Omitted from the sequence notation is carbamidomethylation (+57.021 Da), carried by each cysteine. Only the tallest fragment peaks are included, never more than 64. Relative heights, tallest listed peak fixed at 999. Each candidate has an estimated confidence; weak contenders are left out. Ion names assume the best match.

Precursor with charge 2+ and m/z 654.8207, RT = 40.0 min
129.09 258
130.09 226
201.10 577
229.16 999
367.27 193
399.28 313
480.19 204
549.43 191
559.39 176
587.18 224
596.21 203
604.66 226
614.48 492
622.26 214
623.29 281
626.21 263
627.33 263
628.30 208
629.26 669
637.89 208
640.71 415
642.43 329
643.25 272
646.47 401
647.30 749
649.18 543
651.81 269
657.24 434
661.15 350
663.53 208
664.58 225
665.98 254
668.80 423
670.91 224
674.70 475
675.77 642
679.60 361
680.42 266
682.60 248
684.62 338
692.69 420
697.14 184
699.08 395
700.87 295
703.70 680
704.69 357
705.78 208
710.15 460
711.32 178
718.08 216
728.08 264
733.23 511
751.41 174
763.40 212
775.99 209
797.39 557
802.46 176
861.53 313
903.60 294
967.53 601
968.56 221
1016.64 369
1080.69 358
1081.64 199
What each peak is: y4 = 480.19, y7 = 797.39, y9 = 967.53, y10 = 1080.69, b2 = 229.16, b4 = 399.28, y1-H2O = 129.09, a2 = 201.10, y9 M+1 = 968.56, y10 M+1 = 1081.64
Match: VELGLSTEDAM[Oxidation]K 99%
Mods: oxidation on M11
Calculated monoisotopic mass: 1307.6279 Da
Protein match: Rhoptry neck protein RON3 (RON3, S8EX30)
Organism: Toxoplasma gondii

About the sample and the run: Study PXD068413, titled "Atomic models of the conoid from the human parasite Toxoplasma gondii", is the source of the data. The sample originates from Toxoplasma gondii. The proteins had been digested by trypsin. Acquisition instrument: Orbitrap Eclipse. Fragments were measured at unit resolution, so match them within 0.5 m/z.